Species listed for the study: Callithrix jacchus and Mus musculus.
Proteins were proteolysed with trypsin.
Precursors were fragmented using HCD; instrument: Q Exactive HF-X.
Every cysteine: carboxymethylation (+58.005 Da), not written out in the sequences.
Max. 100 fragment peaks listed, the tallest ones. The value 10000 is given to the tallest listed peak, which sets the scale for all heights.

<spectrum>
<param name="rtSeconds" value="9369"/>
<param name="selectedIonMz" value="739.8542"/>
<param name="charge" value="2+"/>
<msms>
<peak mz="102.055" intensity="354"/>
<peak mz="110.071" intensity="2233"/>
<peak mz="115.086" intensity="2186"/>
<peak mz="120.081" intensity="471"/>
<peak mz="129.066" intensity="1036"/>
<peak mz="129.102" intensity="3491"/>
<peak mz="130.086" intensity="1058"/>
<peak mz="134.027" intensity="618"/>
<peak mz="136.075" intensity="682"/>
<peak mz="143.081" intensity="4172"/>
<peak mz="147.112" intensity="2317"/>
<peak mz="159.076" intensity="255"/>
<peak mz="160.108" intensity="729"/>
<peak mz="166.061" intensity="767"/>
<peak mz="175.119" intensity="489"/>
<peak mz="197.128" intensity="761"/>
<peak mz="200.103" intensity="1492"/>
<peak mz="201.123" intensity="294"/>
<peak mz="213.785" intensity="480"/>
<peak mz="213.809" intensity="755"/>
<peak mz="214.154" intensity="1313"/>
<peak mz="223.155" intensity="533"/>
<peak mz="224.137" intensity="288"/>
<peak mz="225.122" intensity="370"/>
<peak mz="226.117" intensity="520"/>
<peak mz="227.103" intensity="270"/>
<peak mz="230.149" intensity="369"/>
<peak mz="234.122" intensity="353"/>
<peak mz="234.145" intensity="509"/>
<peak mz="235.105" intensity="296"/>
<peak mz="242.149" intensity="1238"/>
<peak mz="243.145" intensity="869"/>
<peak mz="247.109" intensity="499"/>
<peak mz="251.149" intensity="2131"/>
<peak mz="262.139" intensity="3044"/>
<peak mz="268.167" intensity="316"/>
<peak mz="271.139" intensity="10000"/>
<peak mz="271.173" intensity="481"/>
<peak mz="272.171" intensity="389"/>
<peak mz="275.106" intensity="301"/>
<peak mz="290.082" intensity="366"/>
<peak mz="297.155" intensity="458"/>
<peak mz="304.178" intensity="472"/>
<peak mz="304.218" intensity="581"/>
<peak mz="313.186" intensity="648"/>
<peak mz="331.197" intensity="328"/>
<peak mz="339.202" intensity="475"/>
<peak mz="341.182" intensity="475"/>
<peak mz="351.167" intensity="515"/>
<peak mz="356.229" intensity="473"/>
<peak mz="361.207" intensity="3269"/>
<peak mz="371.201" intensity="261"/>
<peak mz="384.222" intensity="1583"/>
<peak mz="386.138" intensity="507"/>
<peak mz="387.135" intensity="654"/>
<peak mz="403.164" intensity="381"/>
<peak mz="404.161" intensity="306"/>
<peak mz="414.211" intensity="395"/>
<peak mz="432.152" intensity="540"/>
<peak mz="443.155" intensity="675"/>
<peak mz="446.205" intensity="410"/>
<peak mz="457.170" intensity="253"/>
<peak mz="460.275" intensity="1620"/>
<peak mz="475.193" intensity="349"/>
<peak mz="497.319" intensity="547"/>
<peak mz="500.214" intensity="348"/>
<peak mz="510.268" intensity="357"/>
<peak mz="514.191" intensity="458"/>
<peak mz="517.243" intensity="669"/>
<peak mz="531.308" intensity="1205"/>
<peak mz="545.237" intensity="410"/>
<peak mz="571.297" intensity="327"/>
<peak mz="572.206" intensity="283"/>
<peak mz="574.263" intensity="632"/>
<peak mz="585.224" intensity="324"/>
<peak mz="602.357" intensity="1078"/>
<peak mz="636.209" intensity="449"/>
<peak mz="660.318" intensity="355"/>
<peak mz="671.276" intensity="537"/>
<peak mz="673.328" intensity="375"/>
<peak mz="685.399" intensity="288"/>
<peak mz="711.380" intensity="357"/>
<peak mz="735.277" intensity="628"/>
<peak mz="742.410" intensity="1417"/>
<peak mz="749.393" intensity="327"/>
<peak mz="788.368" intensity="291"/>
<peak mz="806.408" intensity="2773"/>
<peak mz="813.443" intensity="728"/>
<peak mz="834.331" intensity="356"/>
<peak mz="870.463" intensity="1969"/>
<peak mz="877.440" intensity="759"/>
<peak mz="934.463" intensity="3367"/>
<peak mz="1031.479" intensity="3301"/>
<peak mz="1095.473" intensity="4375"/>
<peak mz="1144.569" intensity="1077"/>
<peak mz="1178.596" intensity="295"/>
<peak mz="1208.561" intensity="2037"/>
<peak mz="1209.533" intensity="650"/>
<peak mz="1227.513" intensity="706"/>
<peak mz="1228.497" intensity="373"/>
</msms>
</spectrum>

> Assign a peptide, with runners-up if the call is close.
  AAQLCGAGM(ox)AAVVDK	99%

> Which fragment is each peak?
115.086,a2
129.066,internal GA
129.102,y1-18
130.086,y1-17
143.081,b2
147.112,y1
200.103,internal AQ
214.154,internal QL-28
242.149,internal QL
243.145,a3
247.109,internal LC-28
262.139,y2
271.139,b3
275.106,internal LC
290.082,internal CGA
313.186,internal AQL
356.229,a4
361.207,y3
384.222,b4
403.164,internal QLC
460.275,y4
517.243,a5
531.308,y5
545.237,b5
742.410,y8-64
806.408,y8
813.443,y9-64
870.463,y10-64
877.440,y9
934.463,y10
1031.479,y11-64
1095.473,y11
1144.569,y12-64
1208.561,y12

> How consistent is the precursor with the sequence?
Calculated m/z: 739.8525; error: +2.3 ppm.

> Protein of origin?
Hexokinase-2 (Hk2, O08528, Mus musculus), residues 830 to 844; number of other genes with the same peptide: 2.